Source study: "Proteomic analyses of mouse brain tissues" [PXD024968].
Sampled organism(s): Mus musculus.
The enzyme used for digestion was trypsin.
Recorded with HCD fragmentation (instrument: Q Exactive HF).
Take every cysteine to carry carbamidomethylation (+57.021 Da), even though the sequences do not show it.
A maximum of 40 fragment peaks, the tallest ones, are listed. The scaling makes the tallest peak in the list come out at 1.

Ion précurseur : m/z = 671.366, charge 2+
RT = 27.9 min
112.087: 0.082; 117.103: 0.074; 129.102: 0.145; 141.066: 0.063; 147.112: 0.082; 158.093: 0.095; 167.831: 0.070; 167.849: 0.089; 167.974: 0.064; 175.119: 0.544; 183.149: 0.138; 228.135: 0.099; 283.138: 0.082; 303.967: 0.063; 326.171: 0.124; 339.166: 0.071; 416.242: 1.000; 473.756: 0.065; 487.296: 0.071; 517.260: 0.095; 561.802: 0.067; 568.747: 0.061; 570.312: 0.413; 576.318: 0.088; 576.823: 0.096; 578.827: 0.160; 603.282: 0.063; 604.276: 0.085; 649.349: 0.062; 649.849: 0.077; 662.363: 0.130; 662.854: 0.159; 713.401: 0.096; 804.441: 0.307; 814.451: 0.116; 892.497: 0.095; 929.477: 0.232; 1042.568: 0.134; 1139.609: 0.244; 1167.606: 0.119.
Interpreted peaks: 175.119 (y1); 487.296 (y4); 416.242 (y7++); 473.756 (y8++); 578.827 (y10++); 283.138 (b4); 1167.606 (b12); 713.401 (y6-NH3); 814.451 (y7-NH3); 929.477 (y8-NH3); 1042.568 (y9-NH3); 1139.609 (y10-NH3); 570.312 (y10-NH3++); 158.093 (a3); 662.363 (precursor-H2O++); 662.854 (precursor-NH3++); 326.171 (internal PLD); 112.087 (imm R-NH3)
Suggested sequence: GGAPLDTSRVNVR (99%)
Molecular formula: C55H96N20O19
Bond coverage: 6 of 12
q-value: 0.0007
Neutral mass: 1340.717 Da